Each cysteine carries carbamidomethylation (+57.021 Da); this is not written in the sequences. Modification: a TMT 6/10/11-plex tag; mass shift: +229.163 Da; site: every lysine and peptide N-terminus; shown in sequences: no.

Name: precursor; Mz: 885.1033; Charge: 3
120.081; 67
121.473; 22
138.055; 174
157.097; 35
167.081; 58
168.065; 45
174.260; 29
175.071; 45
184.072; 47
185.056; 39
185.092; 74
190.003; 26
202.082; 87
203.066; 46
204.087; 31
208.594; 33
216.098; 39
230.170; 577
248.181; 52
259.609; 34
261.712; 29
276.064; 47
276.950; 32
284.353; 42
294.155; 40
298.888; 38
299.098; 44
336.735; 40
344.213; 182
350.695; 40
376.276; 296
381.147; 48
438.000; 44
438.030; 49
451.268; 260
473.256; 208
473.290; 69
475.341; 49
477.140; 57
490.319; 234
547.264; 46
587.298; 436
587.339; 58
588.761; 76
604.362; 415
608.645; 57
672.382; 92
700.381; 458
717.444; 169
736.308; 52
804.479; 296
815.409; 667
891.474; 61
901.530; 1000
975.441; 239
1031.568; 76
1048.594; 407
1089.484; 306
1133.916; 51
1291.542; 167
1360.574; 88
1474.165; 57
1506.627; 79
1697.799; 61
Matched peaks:
376.276 → y1 +K
490.319 → y2 +N
604.362 → y3 +N
717.444 → y4 +L
804.479 → y5 +S
901.530 → y6 +P
451.268 → y6^2+
1048.594 → y7 +F
344.213 → b1 +N
473.256 → b2 +E
587.298 → b3 +N
700.381 → b4 +L
815.409 → b5 +D
975.441 → b6 +C
1089.484 → b7 +N
1291.542 → b9 +SD
1506.627 → b11 +SQ
473.290 → y2-NH3
587.339 → y3-NH3
1031.568 → y7-NH3
1360.574 → b10-H2O
672.382 → a4
157.097 → internal-PS-CO
167.081 → internal-PS-H2O
175.071 → internal-SD-CO
184.072 → internal-NS-H2O
185.056 → internal-SD-H2O
185.092 → internal-PS
202.082 → internal-NS
203.066 → internal-SD
216.098 → internal-SQ
276.064 → internal-DC
477.140 → internal-DCNS
120.081 → Imm-F
230.170 → cleaved tag
Best hit: NENLDCNSDSQVFPSLNNK
Posterior probability: 99%
Other possibilities: none found
Calculated mass: 2652.2855 Da | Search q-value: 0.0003 | Neutral mass: 2652.288 Da

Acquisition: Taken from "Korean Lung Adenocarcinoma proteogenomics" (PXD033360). Organism(s): Homo sapiens. Sample conditions: material: lung tissue; clinical group: never-smoker lung adenocarcinoma without EGFR or ALK alteration; extract: tryptic peptides, high-pH reversed-phase fraction, global proteome; fraction: 5. The digestion used trypsin. Instrument: Q Exactive (fragmentation by HCD).